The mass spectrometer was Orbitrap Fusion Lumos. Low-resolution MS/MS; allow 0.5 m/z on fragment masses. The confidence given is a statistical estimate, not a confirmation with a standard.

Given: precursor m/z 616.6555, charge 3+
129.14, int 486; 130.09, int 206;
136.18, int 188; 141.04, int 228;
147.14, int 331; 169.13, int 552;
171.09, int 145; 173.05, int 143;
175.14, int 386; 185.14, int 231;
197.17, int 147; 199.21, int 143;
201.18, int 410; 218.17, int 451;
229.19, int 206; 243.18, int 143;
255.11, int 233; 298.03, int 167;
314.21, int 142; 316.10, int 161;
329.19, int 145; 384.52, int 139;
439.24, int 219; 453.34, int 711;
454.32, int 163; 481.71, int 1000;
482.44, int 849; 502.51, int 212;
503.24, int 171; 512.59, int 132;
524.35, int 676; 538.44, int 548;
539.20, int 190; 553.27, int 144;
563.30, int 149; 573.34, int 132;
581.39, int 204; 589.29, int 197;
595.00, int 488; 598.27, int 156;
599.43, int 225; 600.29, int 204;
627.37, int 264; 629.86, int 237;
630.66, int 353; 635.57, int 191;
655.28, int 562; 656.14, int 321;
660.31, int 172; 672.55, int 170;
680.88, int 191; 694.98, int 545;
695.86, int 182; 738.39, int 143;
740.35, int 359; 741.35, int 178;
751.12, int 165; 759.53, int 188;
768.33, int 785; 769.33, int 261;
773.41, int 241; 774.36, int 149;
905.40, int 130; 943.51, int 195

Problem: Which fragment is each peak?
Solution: 147.14 = y1+ +K | 218.17 = y2+ +A | 589.29 = y5+ +ELE | 660.31 = y6+ +A | 773.41 = y7+ +L | 943.51 = y9+ +GI | 199.21 = b3++ +(-17.03)-QRE | 655.28 = b5+ +EE | 768.33 = b6+ +L | 905.40 = b7+ +H | 453.34 = b7++ | 481.71 = b8++ +G | 538.44 = b9++ +I | 595.00 = b10++ +L | 630.66 = b11++ +A | 694.98 = b12++ +E | 129.14 = y1-H2O+ | 201.18 = y2-NH3+ | 329.19 = y3-H2O+ | 769.33 = b6+ isotope | 774.36 = y7+ isotope

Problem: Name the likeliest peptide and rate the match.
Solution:
1. (-17.03)-QREEELHGILAELEAK (0.99)

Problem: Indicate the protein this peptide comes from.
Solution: E3 ubiquitin-protein ligase LRSAM1 (Lrsam1, Q80ZI6), residues 524 to 539.